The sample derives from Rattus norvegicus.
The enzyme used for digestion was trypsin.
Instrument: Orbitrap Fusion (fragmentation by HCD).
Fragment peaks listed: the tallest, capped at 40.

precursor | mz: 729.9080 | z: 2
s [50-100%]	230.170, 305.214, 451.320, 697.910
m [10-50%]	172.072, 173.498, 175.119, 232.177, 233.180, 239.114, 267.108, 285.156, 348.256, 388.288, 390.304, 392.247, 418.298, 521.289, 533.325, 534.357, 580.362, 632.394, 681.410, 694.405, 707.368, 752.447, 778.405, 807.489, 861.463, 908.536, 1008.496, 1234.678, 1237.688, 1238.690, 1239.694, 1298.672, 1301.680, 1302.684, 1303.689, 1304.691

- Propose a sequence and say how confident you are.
  [+304.2071]-SEWATEK[+304.2071]
How sure: very strong
Other possibilities: none in contention

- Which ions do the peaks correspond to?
  451.320 [y1], 305.214 [tag ion], 580.362 [y2], 707.368 [b3], 681.410 [y3], 521.289 [b2], 778.405 [b4], 392.247 [b1], 752.447 [y4], 1008.496 [b6]

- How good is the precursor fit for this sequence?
  Calculated m/z 729.9078 implies an error of +0.2 ppm.